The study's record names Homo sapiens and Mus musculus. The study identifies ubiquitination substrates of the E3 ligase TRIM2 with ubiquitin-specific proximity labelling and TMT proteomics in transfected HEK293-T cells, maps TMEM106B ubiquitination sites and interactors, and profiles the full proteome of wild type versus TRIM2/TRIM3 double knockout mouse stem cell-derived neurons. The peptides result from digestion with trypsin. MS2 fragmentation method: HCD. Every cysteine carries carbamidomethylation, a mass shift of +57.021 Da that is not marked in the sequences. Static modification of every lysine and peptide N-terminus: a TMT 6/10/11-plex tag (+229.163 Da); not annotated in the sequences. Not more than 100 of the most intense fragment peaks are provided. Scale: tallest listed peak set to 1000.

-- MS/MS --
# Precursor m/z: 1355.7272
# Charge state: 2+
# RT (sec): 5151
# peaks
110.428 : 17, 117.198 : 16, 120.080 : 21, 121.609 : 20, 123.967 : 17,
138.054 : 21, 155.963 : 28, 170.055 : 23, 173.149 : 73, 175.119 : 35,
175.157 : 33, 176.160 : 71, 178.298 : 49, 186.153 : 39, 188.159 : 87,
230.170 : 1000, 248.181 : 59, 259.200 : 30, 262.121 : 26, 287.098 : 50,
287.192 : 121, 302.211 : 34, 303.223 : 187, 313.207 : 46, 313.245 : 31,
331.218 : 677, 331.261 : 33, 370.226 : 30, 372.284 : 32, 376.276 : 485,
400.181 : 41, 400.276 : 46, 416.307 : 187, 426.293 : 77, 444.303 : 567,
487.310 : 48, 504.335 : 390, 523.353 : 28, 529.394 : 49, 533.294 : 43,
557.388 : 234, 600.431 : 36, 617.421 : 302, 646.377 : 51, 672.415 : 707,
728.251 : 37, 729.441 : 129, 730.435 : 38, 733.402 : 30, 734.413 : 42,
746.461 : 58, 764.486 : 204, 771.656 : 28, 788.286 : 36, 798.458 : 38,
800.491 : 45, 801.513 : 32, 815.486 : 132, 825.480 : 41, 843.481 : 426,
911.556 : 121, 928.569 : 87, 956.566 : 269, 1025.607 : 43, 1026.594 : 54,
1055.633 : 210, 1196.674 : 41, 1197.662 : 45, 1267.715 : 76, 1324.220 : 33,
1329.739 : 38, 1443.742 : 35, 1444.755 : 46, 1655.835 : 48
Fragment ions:
| m/z | ion |
|---|---|
| 376.276 | y(1) |
| 504.335 | y(2) |
| 617.421 | y(3) |
| 764.486 | y(4) |
| 911.556 | y(5) |
| 1025.607 | y(6) |
| 1196.674 | y(8) |
| 1267.715 | y(9) |
| 1655.835 | y(13) |
| 331.218 | b(1) |
| 444.303 | b(2) |
| 557.388 | b(3) |
| 672.415 | b(4) |
| 729.441 | b(5) |
| 843.481 | b(6) |
| 956.566 | b(7) |
| 1055.633 | b(8) |
| 1443.742 | b(12) |
| 487.310 | y(2)-NH3 |
| 426.293 | b(2)-H2O |
| 825.480 | b(6)-H2O |
| 303.223 | a(1) |
| 416.307 | a(2) |
| 529.394 | a(3) |
| 815.486 | a(6) |
| 928.569 | a(7) |
| 262.121 | NF internal |
| 287.098 | DGN internal |
| 400.181 | IDGN internal |
| 120.080 | immonium F |
| 230.170 | cleaved tag |
| 1444.755 | b(12) iso1 |
Leading candidate: TIIDGNLVSGEDAGNNFFLQK
Match probability: 0.99
Alternatives: none
PTMs: only the fixed ones | Molecular formula: C115[13C]8H194N28[15N]2O38 | Precursor mass error: +0.7 ppm | Share of listed intensity explained: 80% | Backbone bonds with an ion: 16 of 20 | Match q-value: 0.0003 | Organism: Mus musculus | Neutral mass: 2709.440 Da | Specificity: one end was not made by the enzyme